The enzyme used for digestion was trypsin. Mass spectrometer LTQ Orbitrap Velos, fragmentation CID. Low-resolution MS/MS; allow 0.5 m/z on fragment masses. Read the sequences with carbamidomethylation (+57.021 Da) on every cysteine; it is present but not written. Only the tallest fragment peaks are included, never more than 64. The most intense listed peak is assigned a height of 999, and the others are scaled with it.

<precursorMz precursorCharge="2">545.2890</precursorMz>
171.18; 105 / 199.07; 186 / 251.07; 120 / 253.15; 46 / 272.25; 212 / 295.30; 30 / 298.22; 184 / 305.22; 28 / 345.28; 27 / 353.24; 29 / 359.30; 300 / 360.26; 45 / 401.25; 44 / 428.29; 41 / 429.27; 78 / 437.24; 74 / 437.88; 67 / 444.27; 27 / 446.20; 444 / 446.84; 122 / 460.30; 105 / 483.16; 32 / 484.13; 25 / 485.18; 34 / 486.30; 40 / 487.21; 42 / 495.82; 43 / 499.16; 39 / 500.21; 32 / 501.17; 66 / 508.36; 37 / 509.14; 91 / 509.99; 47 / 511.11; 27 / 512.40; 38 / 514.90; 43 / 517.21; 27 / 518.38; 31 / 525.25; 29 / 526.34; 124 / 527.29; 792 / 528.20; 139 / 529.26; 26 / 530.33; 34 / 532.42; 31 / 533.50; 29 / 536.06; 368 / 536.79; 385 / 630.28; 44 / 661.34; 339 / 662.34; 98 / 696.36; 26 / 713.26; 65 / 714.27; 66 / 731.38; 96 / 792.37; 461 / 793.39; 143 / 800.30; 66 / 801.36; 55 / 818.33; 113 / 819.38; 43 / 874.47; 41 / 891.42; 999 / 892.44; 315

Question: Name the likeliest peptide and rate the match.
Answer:
1. VVVMNSTSPR (prob. 0.99)

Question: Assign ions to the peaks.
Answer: 272.25 y2 | 359.30 y3 | 460.30 y4 | 661.34 y6 | 792.37 y7 | 891.42 y8 | 446.20 y8^2 | 199.07 b2 | 298.22 b3 | 429.27 b4 | 630.28 b6 | 731.38 b7 | 818.33 b8 | 530.33 y5-NH3 | 874.47 y8-NH3 | 525.25 b5-H2O | 526.34 b5-NH3 | 714.27 b7-NH3 | 800.30 b8-H2O | 171.18 a2 | 401.25 a4 | 536.06 p-H2O^2 | 360.26 y3 13C | 662.34 y6 13C | 793.39 y7 13C | 819.38 b8 13C | 892.44 y8 13C

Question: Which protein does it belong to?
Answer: Small ribosomal subunit protein bS16 (rpsP, O51638), residues 20 to 29.

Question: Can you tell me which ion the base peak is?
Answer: At m/z 891.42: y8, corresponding to the last 8 residues (VMNSTSPR), charge 1+.